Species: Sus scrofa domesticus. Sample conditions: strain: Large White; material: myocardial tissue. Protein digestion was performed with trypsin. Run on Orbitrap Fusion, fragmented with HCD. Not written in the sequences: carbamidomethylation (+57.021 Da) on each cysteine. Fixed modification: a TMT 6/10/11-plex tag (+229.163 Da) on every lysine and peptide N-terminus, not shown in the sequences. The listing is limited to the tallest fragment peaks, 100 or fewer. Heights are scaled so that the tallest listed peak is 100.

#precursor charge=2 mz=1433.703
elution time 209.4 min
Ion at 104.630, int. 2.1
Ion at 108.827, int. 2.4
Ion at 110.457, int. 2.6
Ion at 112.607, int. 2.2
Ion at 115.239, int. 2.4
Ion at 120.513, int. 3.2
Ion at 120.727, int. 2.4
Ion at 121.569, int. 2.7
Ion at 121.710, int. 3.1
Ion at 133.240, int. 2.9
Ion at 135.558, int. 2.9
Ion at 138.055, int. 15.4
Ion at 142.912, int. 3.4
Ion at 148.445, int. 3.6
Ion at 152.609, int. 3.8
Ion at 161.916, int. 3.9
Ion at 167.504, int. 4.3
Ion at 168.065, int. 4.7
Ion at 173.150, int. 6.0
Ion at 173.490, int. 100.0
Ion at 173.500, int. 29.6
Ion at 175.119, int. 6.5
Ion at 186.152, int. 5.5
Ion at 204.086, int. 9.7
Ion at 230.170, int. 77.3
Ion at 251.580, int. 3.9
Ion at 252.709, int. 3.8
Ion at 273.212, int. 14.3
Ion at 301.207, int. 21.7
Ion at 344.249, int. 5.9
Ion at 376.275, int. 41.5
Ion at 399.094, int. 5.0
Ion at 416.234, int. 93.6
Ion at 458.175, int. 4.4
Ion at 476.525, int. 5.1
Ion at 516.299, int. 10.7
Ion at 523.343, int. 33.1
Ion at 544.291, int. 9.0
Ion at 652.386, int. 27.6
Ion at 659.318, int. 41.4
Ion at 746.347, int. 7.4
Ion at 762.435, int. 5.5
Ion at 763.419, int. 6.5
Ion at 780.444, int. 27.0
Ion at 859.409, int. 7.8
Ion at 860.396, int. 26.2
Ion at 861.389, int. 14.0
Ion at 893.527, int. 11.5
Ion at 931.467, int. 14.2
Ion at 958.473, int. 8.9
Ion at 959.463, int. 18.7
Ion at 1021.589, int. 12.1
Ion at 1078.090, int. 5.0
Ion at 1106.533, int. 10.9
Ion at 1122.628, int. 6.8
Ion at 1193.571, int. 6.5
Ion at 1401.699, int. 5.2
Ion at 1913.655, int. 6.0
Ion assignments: 230.170 tag ion, 273.212 a1, 301.207 b1, 376.275 y1, 416.234 b2, 516.299 a4, 523.343 y2, 544.291 b4, 652.386 y3, 659.318 b5, 746.347 b6, 762.435 y4-18, 763.419 y4-17, 780.444 y4, 860.396 b7, 893.527 y5, 931.467 a8, 959.463 b8, 1021.589 y6, 1106.533 b9, 1122.628 y7, 1193.571 b10, 1401.699 prec-64(2+)
Sequence: ADGAN(+0.98)SNVFSM(+15.99)FEQTQIQEFK
ID confidence: 99%
Formula: C120[13C]8H194N28[15N]2O42S
Calculated mass: 2865.3897 Da
Cleavages seen: 16 of 20
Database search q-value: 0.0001
From protein: MYL2 (MYL2, Q8MHY0)
Residues the ladder does not order: G3-A4, M11-Q14